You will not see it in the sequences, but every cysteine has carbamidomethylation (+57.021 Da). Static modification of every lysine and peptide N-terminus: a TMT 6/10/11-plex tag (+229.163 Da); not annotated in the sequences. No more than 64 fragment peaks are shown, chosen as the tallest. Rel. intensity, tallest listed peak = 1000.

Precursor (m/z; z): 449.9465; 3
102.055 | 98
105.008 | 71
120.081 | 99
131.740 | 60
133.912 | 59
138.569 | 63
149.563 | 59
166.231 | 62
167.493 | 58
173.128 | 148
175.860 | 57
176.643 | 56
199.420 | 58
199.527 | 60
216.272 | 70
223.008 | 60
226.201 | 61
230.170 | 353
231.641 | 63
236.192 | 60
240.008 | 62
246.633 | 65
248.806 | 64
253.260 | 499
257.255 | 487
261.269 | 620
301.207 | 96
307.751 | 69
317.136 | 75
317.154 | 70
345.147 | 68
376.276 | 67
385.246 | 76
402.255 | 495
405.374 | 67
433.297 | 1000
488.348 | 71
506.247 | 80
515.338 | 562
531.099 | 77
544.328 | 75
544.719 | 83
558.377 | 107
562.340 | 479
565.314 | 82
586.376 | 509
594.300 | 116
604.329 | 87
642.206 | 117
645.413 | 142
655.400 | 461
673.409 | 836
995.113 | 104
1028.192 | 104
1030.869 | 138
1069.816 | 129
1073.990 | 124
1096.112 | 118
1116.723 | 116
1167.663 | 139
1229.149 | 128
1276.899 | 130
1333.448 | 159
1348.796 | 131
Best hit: ATIASLEGK (0.99)
PTMs: only the fixed ones; Molecular formula: C54[13C]8H108N12[15N]2O18; Monoisotopic mass: 1346.8175 Da; Mass error: +0.1 ppm; Bonds covered: 8 of 8; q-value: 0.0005; From protein: Myosin heavy chain (MGAL_10B062845, A0A8B6EPW8); Protein positions: 1339-1347
Annotation: 102.055: imm. E, 230.170: cleaved tag, 301.207: b1, 376.276: y1, 385.246: internal-IASL, 402.255: b2, 433.297: y2, 515.338: b3, 544.328: y3-H2O, 558.377: a4, 562.340: y3, 586.376: b4, 645.413: a5, 655.400: b5-H2O, 673.409: b5

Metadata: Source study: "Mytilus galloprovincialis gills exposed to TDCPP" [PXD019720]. The sample originates from Mytilus galloprovincialis. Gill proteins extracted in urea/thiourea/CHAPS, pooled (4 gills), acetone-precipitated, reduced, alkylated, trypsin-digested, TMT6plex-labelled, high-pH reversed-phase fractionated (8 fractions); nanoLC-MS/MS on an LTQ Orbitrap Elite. Conditions of this sample: run type: fraction series; material: gills; mixed conditions: control, solvent control (acetone) and TDCPP 10 µg/L at 7 and 28 days; extract: high pH reversed-phase peptide fraction; fraction: fraction 5. Protease for the digest: trypsin. Instrument: LTQ Orbitrap Elite.